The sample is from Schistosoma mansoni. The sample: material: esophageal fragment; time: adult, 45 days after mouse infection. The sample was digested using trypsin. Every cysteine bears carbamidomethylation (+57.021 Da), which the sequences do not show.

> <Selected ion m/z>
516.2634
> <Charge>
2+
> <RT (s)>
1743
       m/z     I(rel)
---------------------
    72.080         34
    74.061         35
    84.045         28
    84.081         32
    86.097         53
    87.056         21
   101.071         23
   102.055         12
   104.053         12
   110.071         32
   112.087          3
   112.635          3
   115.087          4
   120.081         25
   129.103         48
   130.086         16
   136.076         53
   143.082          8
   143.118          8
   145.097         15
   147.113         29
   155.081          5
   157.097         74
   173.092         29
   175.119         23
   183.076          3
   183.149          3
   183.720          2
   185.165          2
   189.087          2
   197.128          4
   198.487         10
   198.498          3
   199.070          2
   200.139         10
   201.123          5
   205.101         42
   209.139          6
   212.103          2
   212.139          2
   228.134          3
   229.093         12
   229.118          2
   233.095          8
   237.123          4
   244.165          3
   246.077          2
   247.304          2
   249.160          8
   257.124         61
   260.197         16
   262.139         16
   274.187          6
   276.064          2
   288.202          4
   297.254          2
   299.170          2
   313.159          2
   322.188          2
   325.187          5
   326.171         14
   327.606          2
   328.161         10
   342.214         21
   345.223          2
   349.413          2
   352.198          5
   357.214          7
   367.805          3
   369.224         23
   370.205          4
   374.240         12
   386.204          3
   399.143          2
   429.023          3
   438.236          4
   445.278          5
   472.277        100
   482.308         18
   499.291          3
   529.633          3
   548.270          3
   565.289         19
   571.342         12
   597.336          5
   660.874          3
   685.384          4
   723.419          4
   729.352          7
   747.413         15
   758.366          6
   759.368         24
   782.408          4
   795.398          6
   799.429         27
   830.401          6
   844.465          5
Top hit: TMNNVPLDK, 0.99
Chemical formula: C43H74N12O15S
Monoisotopic mass: 1030.5117 Da
Error: +0.5 ppm
Intensity explained: 41%
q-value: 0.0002
Species: Schistosoma mansoni
Annotated peaks: 147.113 (y1), 262.139 (y2), 472.277 (y4), 571.342 (y5), 685.384 (y6), 799.429 (y7), 233.095 (b2), 129.103 (y1-H2O), 130.086 (y1-NH3), 357.214 (y3-H2O), 782.408 (y7-NH3), 74.061 (a1), 205.101 (a2), 326.171 (internal PLD), 328.161 (internal NNV), 72.080 (V immonium), 84.081 (K-NH3 immonium), 86.097 (L/I immonium), 87.056 (N immonium), 104.053 (M immonium)